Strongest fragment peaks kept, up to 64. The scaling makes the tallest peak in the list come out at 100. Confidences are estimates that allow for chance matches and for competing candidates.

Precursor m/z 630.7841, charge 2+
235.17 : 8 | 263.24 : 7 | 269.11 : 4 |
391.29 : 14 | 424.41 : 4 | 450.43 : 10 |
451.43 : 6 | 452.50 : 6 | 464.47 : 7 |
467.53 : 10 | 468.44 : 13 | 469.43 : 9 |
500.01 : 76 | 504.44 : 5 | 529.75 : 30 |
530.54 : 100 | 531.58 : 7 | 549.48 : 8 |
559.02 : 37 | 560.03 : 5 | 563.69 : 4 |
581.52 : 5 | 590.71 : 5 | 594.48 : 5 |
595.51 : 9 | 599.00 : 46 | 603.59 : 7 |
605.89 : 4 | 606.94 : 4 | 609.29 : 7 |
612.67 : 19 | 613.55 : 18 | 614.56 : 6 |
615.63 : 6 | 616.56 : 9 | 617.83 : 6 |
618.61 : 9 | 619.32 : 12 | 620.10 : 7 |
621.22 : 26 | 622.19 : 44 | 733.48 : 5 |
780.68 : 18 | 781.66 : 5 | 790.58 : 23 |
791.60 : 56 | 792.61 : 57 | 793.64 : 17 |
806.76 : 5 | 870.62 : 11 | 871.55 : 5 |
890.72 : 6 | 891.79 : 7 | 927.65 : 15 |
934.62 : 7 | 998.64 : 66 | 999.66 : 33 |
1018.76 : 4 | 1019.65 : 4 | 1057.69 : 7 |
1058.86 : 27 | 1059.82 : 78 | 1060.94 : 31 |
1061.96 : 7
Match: YVAM[Oxidation]M[Oxidation]ELSER (secure)
Chemical formula: C52H85N13O19S2 | Theoretical neutral mass: 1259.5526 Da | Precursor mass error: +0.8 ppm | Explained intensity: 28% | Cleavages seen: 6 of 9 | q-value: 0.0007 | Order taken from the database: M5-E6, S8-R10
Labelled peaks: 263.24 b2 | 391.29 y3 | 500.01 y8++ | 504.44 y4 | 549.48 y9++ | 616.56 y5-NH3 | 622.19 precursor-H2O++ | 780.68 y6 | 781.66 y6 isotope | 870.62 b7 | 871.55 b7 isotope | 927.65 y7 | 998.64 y8 | 999.66 y8 isotope

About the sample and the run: The sample derives from Selaginella moellendorffii. The sample: run type: fraction series; material: green tissue; extract: native protein extract, size exclusion chromatography; fraction: SEC fraction 20. Protein digestion was performed with trypsin. Tandem mass spectra were obtained on Orbitrap Fusion Lumos. Fragments were measured at unit resolution, so match them within 0.5 m/z.